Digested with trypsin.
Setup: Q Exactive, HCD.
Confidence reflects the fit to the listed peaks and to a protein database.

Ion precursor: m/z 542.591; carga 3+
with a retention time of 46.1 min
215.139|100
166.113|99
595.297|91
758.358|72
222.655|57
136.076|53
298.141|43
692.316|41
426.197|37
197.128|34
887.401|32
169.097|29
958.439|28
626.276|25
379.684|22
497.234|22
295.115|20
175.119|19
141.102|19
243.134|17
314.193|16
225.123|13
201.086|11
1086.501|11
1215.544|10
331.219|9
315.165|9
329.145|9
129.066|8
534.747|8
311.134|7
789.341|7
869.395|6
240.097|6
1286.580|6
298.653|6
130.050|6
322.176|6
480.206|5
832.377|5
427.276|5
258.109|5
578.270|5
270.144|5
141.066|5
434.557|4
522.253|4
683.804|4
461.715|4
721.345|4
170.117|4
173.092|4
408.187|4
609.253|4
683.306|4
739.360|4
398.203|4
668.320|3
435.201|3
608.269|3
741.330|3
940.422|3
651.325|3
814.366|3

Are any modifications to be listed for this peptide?
Modified: yes (trioxidation on C10).

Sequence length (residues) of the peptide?
Peptide length = 13 residues.

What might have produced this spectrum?
ELPAEQAEYC[Trioxidation]IRR (prob. 90%)

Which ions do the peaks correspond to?
a2 215.139
y2^2+ 166.113
y4 595.297
y5 758.358
y3^2+ 222.655
Y immonium 136.076
int PAE 298.141
y11^2+ 692.316
int PAEQ 426.197
y6 887.401
int PA 169.097
y7 958.439
int PAEQAE 626.276
y5^2+ 379.684
int PAEQA 497.234
y1 175.119
int PA-28 141.102
b2 243.134
y2-17 314.193
b2-18 225.123
int AE 201.086
y8 1086.501
y9 1215.544
y2 331.219
int AEQ 329.145
y8-18^2+ 534.747
int AEQ-18 311.134
y6-18 869.395
int EQ-18 240.097
y10 1286.580
b3-18 322.176
y3-17 427.276
int EQ 258.109
y4-17 578.270
b5-18 522.253
y11-17^2+ 683.804
b7-18 721.345
int AE-28 173.092
y11-18^2+ 683.306
b7 739.360
b6 668.320
y6-18^2+ 435.201
y9^2+ 608.269
y5-17 741.330
y7-18 940.422

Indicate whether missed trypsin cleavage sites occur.
The peptide has 1, after R12.

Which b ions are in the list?
b2, b6 and b7.

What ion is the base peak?
The ion a2 accounts for m/z 215.139: the first 2 residues (EL), charge 1+, minus CO.

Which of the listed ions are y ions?
y1, y2, y3, y4, y5, y6, y7, y8, y9, y10 and y11.